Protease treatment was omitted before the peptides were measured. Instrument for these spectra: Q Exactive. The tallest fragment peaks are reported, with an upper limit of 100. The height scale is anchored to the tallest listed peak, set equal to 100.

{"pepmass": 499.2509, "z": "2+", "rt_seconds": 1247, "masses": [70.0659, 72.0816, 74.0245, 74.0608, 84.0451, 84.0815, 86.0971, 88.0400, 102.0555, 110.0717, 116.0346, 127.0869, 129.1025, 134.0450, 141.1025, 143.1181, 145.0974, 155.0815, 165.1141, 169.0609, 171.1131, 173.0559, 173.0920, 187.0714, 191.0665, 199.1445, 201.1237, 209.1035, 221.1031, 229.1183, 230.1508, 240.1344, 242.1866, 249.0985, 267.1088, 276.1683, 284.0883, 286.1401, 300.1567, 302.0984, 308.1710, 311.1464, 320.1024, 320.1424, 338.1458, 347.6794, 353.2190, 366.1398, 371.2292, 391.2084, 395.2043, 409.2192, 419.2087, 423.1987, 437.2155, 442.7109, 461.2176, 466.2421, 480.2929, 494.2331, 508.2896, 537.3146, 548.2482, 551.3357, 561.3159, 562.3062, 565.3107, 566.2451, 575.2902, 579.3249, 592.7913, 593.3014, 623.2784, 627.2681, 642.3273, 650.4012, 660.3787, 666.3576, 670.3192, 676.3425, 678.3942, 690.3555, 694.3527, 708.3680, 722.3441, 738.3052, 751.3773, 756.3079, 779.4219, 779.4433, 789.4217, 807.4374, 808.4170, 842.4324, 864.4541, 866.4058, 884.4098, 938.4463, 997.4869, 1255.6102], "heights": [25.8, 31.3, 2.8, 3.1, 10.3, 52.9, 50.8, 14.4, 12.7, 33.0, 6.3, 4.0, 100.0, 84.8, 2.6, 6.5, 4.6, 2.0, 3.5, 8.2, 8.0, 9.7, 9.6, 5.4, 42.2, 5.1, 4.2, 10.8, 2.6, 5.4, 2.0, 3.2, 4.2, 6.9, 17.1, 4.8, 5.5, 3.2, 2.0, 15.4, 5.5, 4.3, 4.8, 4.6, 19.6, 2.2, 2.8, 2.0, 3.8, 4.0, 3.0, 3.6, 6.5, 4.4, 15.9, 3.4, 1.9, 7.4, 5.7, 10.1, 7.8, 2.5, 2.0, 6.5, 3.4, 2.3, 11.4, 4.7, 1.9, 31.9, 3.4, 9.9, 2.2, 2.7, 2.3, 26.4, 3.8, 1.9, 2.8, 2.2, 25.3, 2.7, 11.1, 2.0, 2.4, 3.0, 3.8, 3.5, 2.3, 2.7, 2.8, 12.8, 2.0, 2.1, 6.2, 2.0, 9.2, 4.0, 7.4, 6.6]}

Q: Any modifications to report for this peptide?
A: Nope.

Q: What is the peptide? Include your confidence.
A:
#1 LKEHAVEGD (prob. 99%)

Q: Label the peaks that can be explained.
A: 134.0450 = y1+, 191.0665 = y2+, 627.2681 = y6+, 884.4098 = y8+, 442.7109 = y8++, 242.1866 = b2+, 371.2292 = b3+, 508.2896 = b4+, 579.3249 = b5+, 678.3942 = b6+, 807.4374 = b7+, 864.4541 = b8+, 116.0346 = y1-H2O+, 173.0559 = y2-H2O+, 302.0984 = y3-H2O+, 738.3052 = y7-H2O+, 866.4058 = y8-H2O+, 353.2190 = b3-H2O+, 561.3159 = b5-H2O+, 660.3787 = b6-H2O+, 789.4217 = b7-H2O+, 480.2929 = a4+, 650.4012 = a6+, 779.4433 = a7+, 143.1181 = int(AV-CO), 169.0609 = int(EG-H2O), 171.1131 = int(AV), 187.0714 = int(EG), 201.1237 = int(VE-CO), 209.1035 = int(HA), 229.1183 = int(VE), 249.0985 = int(EH-H2O), 267.1088 = int(EH), 286.1401 = int(VEG), 300.1567 = int(AVE), 308.1710 = int(HAV), 338.1458 = int(EHA), 395.2043 = int(KEH), 437.2155 = int(EHAV), 466.2421 = int(KEHA), 72.0816 = imm. V, 84.0451 = imm. E-H2O, 84.0815 = imm. K-NH3, 86.0971 = imm. L/I, 88.0400 = imm. D, 102.0555 = imm. E, 110.0717 = imm. H